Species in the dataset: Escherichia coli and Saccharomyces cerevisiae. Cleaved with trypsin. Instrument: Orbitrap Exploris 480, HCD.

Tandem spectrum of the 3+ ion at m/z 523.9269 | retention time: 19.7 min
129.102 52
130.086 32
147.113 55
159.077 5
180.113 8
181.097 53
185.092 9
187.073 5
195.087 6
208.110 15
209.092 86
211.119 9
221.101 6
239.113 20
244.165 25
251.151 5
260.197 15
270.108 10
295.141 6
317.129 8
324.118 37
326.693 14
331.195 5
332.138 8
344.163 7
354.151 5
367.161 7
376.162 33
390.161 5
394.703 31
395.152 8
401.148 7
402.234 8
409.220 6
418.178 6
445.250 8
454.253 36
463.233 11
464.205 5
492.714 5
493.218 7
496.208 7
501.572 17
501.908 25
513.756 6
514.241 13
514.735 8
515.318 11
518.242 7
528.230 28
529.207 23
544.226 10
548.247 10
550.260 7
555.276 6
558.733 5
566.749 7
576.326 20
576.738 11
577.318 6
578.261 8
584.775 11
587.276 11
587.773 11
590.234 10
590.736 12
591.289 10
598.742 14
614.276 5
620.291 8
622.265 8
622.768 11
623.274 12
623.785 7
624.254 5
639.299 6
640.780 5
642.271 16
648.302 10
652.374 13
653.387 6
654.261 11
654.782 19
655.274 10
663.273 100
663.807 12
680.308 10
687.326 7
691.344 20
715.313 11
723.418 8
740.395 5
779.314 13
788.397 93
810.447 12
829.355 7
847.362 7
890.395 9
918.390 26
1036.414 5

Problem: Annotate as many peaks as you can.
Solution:
  129.10 y1-H2O
  130.09 y1-NH3
  147.11 y1
  208.11 b3-H2O^2
  244.17 y2
  326.69 y6^2
  331.20 y3
  332.14 b5^2
  402.23 y4
  409.22 int. SAHL
  445.25 y9-H2O^2
  454.25 y9^2
  515.32 y5
  528.23 b9^2
  548.25 b4
  584.78 b10^2
  620.29 b11^2
  652.37 y6
  663.27 b5
  663.81 b12^2
  723.42 y7
  810.45 y8
  829.36 b7-H2O
  847.36 b7
  890.40 a8
  918.39 b8

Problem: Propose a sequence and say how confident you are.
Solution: FREDDPSAHLASPK 0.99

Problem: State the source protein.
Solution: Tyrosine recombinase XerD (xerD, Q8X574, Escherichia coli), residues 91 to 104.

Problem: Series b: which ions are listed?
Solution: b4, b5, b7, b8, b9, b10, b11 and b12.

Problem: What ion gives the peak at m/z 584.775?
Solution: The peak at m/z 584.775 belongs to b10^2, i.e. the first 10 residues (FREDDPSAHL), charge 2+.

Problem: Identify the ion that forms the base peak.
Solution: Peak at m/z 663.273, assigned b5: the first 5 residues (FREDD), charge 1+.